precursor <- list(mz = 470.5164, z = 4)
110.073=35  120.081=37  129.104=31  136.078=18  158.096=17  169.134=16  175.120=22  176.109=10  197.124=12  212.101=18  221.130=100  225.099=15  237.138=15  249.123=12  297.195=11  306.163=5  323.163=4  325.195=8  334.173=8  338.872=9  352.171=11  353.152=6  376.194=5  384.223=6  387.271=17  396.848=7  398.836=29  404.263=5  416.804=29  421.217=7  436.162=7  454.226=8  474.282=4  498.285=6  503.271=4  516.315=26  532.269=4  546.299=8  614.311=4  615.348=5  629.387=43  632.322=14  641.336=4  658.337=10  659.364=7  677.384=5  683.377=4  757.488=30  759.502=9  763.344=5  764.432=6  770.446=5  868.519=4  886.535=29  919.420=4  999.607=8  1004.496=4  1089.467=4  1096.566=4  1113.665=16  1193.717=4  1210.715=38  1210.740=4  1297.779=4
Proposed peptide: TFPVHSPNIEKIEVIR (99%)
Precursor error: +0.1 ppm; Backbone bonds with an ion: 10 of 15; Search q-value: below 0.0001; From protein: Large ribosomal subunit protein bL19 (rplS, Q8NNZ0); Position in protein: 72-87; Protein's organism: Corynebacterium glutamicum
Assigned peaks: 110.073 is imm H; 120.081 is imm F; 175.120 is y1; 212.101 is int PN; 221.130 is a2; 225.099 is int HS; 249.123 is b2; 384.223 is y13(4+); 387.271 is y3; 421.217 is int PVHS; 516.315 is y4; 757.488 is y6; 868.519 is y7-18; 886.535 is y7; 999.607 is y8; 1113.665 is y9; 1210.715 is y10

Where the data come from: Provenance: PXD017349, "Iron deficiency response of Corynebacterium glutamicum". The sample was taken from Corynebacterium glutamicum ATCC 13032. The sample: strain: ATCC 13032; genotype: wild type; material: cells; medium: glucose minimal medium; time: late exponential phase; treatment: regular iron; dose: 36 µM iron. The digest was prepared with trypsin. Spectrometer: TripleTOF 6600.